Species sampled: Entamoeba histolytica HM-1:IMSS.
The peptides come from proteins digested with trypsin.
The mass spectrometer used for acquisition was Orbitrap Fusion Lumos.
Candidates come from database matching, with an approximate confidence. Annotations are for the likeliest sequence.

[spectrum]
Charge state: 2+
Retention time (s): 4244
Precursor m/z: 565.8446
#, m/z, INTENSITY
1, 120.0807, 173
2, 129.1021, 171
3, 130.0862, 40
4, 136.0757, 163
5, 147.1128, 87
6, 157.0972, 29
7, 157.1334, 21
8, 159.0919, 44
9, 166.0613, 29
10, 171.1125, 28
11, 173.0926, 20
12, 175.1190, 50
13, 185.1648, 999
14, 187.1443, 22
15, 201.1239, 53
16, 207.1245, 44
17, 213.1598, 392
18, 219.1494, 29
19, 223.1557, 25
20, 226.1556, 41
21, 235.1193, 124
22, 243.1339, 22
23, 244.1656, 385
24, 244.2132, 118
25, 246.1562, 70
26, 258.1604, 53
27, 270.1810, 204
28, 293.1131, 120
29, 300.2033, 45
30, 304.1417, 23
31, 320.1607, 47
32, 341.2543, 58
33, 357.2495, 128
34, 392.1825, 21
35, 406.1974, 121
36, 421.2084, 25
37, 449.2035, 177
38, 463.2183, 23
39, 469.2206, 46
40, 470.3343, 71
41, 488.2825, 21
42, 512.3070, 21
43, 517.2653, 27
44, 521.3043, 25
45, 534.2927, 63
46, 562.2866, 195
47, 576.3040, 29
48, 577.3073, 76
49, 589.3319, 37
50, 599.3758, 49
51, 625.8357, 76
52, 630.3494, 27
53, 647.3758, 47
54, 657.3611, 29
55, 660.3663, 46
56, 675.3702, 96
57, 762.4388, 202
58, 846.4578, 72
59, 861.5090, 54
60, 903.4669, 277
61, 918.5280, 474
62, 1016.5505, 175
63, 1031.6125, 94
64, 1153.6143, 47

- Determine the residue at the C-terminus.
  K = lysine.

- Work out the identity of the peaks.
  y1-18 at 129.1021; y1-17 at 130.0862; immonium Y at 136.0757; y1 at 147.1128; int GV at 157.0972; int LG at 171.1125; a2 at 185.1648; b2 at 213.1598; y2-18 at 226.1556; int EI at 243.1339; y2 at 244.1656; b3 at 270.1810; int YE at 293.1131; int GVY at 320.1607; y3 at 357.2495; int VYE at 392.1825; int YEI at 406.1974; int GVYE at 449.2035; y4 at 470.3343; y5 at 599.3758; y6 at 762.4388; y7 at 861.5090; y8 at 918.5280; y9 at 1031.6125

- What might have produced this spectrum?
    VLGVYEILPK | 99%

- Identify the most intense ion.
  m/z: 185.1648 | Ion: a2 | Description: the first 2 residues (VL), charge 1+, minus CO

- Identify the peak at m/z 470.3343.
  The peak at m/z 470.3343 is y4: the last 4 residues (ILPK), charge 1+.

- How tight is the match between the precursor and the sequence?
  The computed m/z is 565.8446; the error is therefore 0.0 ppm.

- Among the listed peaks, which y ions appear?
  y1, y2, y3, y4, y5, y6, y7, y8 and y9.